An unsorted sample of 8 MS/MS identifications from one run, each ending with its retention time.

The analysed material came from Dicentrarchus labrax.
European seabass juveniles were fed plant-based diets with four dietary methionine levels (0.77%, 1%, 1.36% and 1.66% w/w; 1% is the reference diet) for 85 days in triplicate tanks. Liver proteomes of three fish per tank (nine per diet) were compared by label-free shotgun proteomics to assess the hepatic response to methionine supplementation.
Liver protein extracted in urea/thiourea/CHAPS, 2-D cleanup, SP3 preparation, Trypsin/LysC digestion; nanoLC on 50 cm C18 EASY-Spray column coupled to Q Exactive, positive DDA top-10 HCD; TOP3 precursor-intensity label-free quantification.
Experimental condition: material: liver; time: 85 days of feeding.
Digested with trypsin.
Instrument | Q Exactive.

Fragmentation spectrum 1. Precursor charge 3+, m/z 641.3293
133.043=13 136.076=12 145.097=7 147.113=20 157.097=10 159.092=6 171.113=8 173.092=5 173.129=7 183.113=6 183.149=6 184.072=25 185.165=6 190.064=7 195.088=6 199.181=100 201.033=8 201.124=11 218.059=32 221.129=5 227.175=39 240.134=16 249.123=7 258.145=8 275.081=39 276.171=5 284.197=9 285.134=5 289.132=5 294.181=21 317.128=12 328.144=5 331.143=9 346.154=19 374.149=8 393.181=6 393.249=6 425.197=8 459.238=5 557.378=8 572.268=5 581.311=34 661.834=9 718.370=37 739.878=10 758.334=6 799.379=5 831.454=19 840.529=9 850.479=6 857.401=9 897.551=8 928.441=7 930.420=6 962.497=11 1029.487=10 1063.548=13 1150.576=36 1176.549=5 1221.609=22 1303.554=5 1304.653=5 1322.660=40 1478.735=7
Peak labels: {"147.113": "y1 +K", "294.181": "y2 +F", "393.249": "y3 +V", "581.311": "y5 +GM", "718.370": "y6 +H", "831.454": "y7 +L", "962.497": "y8 +M", "1063.548": "y9 +T", "1150.576": "y10 +S", "1221.609": "y11 +A", "1322.660": "y12 +T", "661.834": "y12²⁺", "739.878": "y14²⁺ +GV", "227.175": "b2 +IL", "284.197": "b3 +G", "276.171": "y2-H2O", "1304.653": "y12-H2O", "199.181": "a2", "145.097": "TA-CO internal", "157.097": "GV internal", "171.113": "LG internal", "173.092": "TA internal", "173.129": "VT-CO internal", "183.113": "VT-H2O internal", "190.064": "GC(cam)-CO internal", "195.088": "HG internal", "201.124": "VT internal", "218.059": "GC(cam) internal", "240.134": "GVT-H2O internal", "258.145": "GVT internal", "275.081": "GC(cam)G internal", "317.128": "C(cam)GV internal", "331.143": "LGC(cam) internal", "374.149": "GC(cam)GV internal", "425.197": "HGMV internal", "133.043": "Imm-C(cam)"}
Interpretation: ILGC(cam)GVTASTMLHGMVFK
Conf.: 99%
Eluted at 105.9 min

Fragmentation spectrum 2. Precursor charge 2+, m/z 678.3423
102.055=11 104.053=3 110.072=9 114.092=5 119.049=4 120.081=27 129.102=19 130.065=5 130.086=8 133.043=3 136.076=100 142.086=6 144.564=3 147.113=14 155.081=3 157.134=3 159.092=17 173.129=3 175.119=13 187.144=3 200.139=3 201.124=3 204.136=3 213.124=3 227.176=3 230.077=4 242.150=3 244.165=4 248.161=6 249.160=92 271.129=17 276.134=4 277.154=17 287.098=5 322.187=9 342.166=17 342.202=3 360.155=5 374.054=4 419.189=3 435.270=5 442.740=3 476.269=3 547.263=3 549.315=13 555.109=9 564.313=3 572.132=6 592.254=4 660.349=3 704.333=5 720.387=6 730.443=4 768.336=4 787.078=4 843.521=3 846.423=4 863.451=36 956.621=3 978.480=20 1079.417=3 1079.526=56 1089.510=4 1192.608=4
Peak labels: {"175.119": "y1 +R", "322.187": "y2 +F", "435.270": "y3 +I", "549.315": "y4 +N", "863.451": "y6 +WQ", "978.480": "y7 +D", "1079.526": "y8 +T", "1192.608": "y9 +I", "277.154": "b2 +YI", "660.349": "y5-NH3", "846.423": "y6-NH3", "249.160": "a2", "120.081": "Imm-F", "136.076": "Imm-Y", "159.092": "Imm-W"}
Interpretation: YITDWQNIFR
Conf.: 99%
Eluted at 126.1 min

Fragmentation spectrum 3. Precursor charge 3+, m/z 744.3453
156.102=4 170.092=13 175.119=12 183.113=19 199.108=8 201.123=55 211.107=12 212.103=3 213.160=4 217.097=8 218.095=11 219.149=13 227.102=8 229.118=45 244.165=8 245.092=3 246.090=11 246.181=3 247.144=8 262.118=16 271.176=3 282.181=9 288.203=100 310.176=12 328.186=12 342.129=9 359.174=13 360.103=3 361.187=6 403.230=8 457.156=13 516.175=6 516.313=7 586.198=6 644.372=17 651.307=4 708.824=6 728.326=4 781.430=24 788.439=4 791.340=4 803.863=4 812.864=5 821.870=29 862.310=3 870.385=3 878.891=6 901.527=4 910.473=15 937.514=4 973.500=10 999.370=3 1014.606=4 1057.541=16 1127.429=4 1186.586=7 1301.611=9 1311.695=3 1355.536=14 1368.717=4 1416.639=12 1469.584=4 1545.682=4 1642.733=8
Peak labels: {"175.119": "y1 +R", "288.203": "y2 +L", "403.230": "y3 +D", "516.313": "y4 +L", "644.372": "y5 +Q", "781.430": "y6 +H", "910.473": "y7 +E", "1057.541": "y8 +F", "1186.586": "y9 +E", "1301.611": "y10 +D", "651.307": "y10²⁺", "1416.639": "y11 +D", "708.824": "y11²⁺", "1545.682": "y12 +E", "1642.733": "y13 +P", "821.870": "y13²⁺", "878.891": "y14²⁺ +N", "229.118": "b2 +EV", "328.186": "b3 +V", "271.176": "y2-NH3", "812.864": "y13-H2O²⁺", "870.385": "y14-NH3²⁺", "211.107": "b2-H2O", "310.176": "b3-H2O", "201.123": "a2", "199.108": "PE-CO internal", "212.103": "NP internal", "219.149": "VF-CO internal", "227.102": "PE internal", "247.144": "VF internal", "262.118": "FN internal", "342.129": "PED internal", "360.103": "EDD internal", "361.187": "VFN internal", "457.156": "PEDD internal", "586.198": "PEDDE internal"}
Interpretation: EVVFNPEDDEFEHQLDLR
Conf.: 99%
Eluted at 107.2 min

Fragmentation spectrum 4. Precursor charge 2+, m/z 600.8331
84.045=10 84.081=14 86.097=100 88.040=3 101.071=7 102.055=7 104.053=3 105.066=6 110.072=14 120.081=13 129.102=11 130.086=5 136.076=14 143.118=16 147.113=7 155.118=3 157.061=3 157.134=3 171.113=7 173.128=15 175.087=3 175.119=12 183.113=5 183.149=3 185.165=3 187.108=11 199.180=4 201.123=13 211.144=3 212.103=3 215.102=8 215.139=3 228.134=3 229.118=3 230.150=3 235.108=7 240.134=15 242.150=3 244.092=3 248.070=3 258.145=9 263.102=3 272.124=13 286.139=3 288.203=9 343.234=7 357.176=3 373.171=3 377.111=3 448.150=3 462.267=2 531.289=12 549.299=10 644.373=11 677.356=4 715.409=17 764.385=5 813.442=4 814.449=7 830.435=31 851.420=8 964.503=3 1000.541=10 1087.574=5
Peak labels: {"175.119": "y1 +R", "288.203": "y2 +I", "531.289": "y4 +NE", "644.373": "y5 +I", "715.409": "y6 +A", "830.435": "y7 +D", "1000.541": "y9 +GI", "1087.574": "y10 +S", "201.123": "b2 +LS", "258.145": "b3 +G", "183.113": "b2-H2O", "240.134": "b3-H2O", "173.128": "a2", "230.150": "a3", "143.118": "GI-CO internal", "171.113": "GI internal", "228.134": "IN internal", "229.118": "ID internal", "244.092": "NE internal", "286.139": "GID internal", "357.176": "INE internal", "373.171": "SGID internal", "84.045": "Imm-E-H2O", "86.097": "Imm-L/I", "88.040": "Imm-D", "102.055": "Imm-E"}
Interpretation: LSGIDAINEIR
Conf.: 99%
Eluted at 84.1 min

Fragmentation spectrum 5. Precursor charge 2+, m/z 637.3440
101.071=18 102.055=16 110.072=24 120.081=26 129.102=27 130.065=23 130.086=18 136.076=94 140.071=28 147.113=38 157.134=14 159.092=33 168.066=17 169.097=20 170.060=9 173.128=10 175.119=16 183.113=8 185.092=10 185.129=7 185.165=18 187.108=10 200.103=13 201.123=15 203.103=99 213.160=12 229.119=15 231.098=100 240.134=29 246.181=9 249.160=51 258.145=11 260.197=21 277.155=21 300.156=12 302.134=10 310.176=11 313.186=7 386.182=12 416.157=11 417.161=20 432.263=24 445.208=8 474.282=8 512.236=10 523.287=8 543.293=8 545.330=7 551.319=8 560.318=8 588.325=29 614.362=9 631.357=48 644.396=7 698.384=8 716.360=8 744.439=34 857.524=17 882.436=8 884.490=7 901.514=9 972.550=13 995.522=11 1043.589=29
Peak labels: {"147.113": "y1 +K", "246.181": "y2 +V", "432.263": "y3 +W", "560.318": "y4 +Q", "631.357": "y5 +A", "744.439": "y6 +I", "857.524": "y7 +L", "972.550": "y8 +D", "1043.589": "y9 +A", "231.098": "b2 +TE", "302.134": "b3 +A", "417.161": "b4 +D", "129.102": "y1-H2O", "130.086": "y1-NH3", "543.293": "y4-NH3", "512.236": "b5-H2O", "203.103": "a2", "157.134": "IA-CO internal", "185.129": "IA internal", "200.103": "AQ internal", "201.123": "DL-CO internal", "229.119": "DL internal", "300.156": "ADL internal", "313.186": "IAQ internal", "386.182": "AQW internal", "101.071": "Imm-Q", "102.055": "Imm-E", "159.092": "Imm-W"}
Interpretation: TEADLIAQWVK
Conf.: 99%
Eluted at 115.7 min

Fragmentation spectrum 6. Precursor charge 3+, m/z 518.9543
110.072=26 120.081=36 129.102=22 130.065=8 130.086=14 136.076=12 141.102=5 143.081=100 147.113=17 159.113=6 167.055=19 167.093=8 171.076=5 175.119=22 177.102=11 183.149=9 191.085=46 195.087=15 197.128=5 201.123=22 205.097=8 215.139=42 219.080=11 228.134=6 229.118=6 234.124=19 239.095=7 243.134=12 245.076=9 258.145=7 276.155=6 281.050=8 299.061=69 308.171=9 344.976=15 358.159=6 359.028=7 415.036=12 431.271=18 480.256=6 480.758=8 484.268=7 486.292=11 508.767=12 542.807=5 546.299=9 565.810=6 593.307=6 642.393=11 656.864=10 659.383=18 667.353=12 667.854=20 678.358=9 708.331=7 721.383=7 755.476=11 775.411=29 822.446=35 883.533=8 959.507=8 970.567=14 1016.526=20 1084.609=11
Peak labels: {"147.113": "y1 +K", "276.155": "y2 +E", "486.292": "y4 +PL", "642.393": "y5 +R", "755.476": "y6 +L", "883.533": "y7 +Q", "970.567": "y8 +S", "1084.609": "y9 +N", "542.807": "y9²⁺", "656.864": "y11²⁺ +DL", "721.383": "y12²⁺ +E", "243.134": "b2 +LE", "358.159": "b3 +D", "129.102": "y1-H2O", "130.086": "y1-NH3", "258.145": "y2-H2O", "215.139": "a2"}
Interpretation: LEDLNSQLRPLEK
Conf.: 99%
Another precursor seems to contribute: SMGFIGHYLDQKR (3+), giving y1 175.119, b2 219.080, y3 431.271, y4 546.299, y5 659.383, y6 822.446, y7 959.507, y8 1016.526
Eluted at 61.9 min

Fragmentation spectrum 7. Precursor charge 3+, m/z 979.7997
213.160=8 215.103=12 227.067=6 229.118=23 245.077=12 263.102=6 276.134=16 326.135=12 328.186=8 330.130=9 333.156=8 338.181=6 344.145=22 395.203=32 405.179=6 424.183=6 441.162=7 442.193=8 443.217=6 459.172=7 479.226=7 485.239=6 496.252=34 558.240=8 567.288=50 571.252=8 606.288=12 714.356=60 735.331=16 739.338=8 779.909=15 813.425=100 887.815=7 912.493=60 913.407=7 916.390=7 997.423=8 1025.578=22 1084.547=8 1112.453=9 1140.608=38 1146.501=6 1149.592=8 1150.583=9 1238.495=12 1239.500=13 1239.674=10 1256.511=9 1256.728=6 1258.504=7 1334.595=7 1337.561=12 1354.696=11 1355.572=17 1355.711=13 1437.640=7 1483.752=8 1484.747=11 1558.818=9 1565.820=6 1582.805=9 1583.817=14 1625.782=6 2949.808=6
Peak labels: {"338.181": "y2 +YR", "395.203": "y3 +G", "496.252": "y4 +T", "567.288": "y5 +A", "714.356": "y6 +F", "813.425": "y7 +V", "912.493": "y8 +V", "1025.578": "y9 +L", "1140.608": "y10 +D", "1239.674": "y11 +V", "1354.696": "y12 +D", "1483.752": "y13 +E", "1582.805": "y14 +V", "276.134": "b2 +FQ", "333.156": "b3 +G", "606.288": "b6 +SSV", "735.331": "b7 +E", "997.423": "b9 +FD", "1112.453": "b10 +D", "1256.511": "b12 +GS", "1355.572": "b13 +V", "479.226": "y4-NH3", "1238.495": "b12-H2O", "1337.561": "b13-H2O", "213.160": "LV internal", "215.103": "DV internal", "227.067": "ED-H2O internal", "229.118": "VE internal", "245.077": "ED internal", "263.102": "FD internal", "326.135": "VED-H2O internal", "328.186": "VVE internal", "330.130": "DVD internal", "344.145": "VED internal", "443.217": "VVED internal", "459.172": "EDVD internal", "1239.500": "b12-H2O iso1", "1355.711": "y12 iso1", "1484.747": "y13 iso1", "1583.817": "y14 iso1"}
Interpretation: FQGSSVEFDDGSVVEDVDLVVFATGYR
Conf.: 99%
Eluted at 148.6 min

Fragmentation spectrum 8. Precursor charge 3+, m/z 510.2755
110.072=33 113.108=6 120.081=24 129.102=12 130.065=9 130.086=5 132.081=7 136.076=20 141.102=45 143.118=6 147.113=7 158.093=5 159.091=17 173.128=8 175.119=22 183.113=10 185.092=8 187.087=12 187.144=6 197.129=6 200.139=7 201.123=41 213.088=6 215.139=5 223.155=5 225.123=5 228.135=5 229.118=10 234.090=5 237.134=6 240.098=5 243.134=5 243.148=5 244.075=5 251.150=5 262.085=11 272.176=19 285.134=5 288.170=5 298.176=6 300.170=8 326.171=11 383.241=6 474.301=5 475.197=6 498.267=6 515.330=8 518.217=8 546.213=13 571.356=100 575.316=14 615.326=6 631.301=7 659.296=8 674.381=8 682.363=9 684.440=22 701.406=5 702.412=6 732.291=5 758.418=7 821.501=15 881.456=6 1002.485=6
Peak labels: {"175.119": "y1 +R", "474.301": "y4 +SLV", "571.356": "y5 +P", "684.440": "y6 +I", "821.501": "y7 +H", "615.326": "y10²⁺ +C(cam)TF", "300.170": "b2 +LW", "158.093": "y1-NH3", "272.176": "a2", "298.176": "IPS internal", "546.213": "C(cam)TFH internal", "110.072": "Imm-H", "120.081": "Imm-F", "159.091": "Imm-W"}
Interpretation: LWC(cam)TFHIPSLVR
Conf.: 99%
Eluted at 110.3 min